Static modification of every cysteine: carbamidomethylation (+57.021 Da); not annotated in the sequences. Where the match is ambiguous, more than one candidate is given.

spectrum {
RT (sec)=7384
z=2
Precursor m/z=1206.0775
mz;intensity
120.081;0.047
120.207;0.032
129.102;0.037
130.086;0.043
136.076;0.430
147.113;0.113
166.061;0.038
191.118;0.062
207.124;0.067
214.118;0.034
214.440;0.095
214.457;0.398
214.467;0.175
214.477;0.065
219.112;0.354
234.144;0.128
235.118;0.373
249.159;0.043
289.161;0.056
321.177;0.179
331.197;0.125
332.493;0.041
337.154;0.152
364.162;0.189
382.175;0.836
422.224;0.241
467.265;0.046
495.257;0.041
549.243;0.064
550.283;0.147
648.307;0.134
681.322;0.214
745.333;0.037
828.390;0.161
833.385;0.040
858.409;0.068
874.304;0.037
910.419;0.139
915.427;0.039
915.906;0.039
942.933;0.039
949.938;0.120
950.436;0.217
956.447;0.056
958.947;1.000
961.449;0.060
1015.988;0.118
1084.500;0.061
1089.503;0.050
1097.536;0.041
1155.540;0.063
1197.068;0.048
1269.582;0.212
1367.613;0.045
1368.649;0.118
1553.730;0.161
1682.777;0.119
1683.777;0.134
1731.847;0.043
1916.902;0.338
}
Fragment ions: 147.113 -> y1, 234.144 -> y2, 321.177 -> y3, 422.224 -> y4, 550.283 -> y5, 681.322 -> y6, 828.390 -> y7, 956.447 -> y8, 1084.500 -> y9, 1155.540 -> y10, 1269.582 -> y11, 1368.649 -> y12, 1553.730 -> y14, 1682.777 -> y15, 910.419 -> y16++, 1916.902 -> y17, 958.947 -> y17++, 219.112 -> b2, 382.175 -> b3, 495.257 -> b4, 858.409 -> b7, 915.427 -> b8, 1089.503 -> b19++, 129.102 -> y1-H2O, 130.086 -> y1-NH3, 833.385 -> y15-NH3++, 949.938 -> y17-H2O++, 950.436 -> y17-NH3++, 364.162 -> b3-H2O, 191.118 -> a2, 467.265 -> a4, 1197.068 -> p-H2O++, 207.124 -> PH-CO internal, 214.118 -> VN internal, 235.118 -> PH internal, 549.243 -> PHEGQ internal, 648.307 -> PHEGQV internal, 120.081 -> F immonium, 136.076 -> Y immonium, 1683.777 -> y15 13C
Candidate: AFYIPHEGQVNAQQFMQTSSK
P(correct): 0.99
Calculated monoisotopic mass: 2410.1376 Da; Intensity explained: 80%; Order taken from the database: A1-F2

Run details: Conditions of this sample: organism: microbial mat metagenome (Epsilon- and Gammaproteobacteria); material: filamentous microbial biofilm; setting: shallow-water marine gas vent, about 3 m depth; extract: total protein, Laemmli buffer and urea, in-gel trypsin digest; method: label-free nanoLC-MS/MS, C18, Q Exactive HF, data-dependent acquisition. Enzyme: trypsin.